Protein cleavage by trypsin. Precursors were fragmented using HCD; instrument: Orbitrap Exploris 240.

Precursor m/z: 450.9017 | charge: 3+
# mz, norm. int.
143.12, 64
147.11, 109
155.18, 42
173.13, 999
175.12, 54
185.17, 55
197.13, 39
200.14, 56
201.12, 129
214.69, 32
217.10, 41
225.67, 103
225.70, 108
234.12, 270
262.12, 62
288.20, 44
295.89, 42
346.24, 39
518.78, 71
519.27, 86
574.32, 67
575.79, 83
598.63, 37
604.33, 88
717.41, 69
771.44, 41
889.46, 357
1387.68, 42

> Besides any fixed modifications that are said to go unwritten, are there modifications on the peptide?
No, none to report.

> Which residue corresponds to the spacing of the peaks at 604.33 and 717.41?
A difference of 113.08 is observed; it matches leucine or isoleucine (L/I), residue mass 113.08.

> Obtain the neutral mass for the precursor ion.
Take the m/z, subtract 1.00728, multiply what remains by 3, and you get 1349.683 Da.

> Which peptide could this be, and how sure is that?
  SINFGDIEEAKK, probability 0.99

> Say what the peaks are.
173.13 = a2 | 889.46 = y8 | 234.12 = internal NF-CO | 201.12 = b2 | 147.11 = y1 | 604.33 = y5 | 575.79 = y10++ | 518.78 = y9++ | 717.41 = y6 | 262.12 = internal NF | 200.14 = internal AK | 346.24 = y3

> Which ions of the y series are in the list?
y1, y3, y5, y6, y8, y9 and y10.

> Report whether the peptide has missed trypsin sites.
Cleavage did not occur after K11; the total is 1.

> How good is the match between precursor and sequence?
The theoretical value, m/z 450.9015, yields a relative error of +0.4 ppm.

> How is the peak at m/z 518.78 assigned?
m/z 518.78, ion y9++, the last 9 residues (FGDIEEAKK), charge 2+.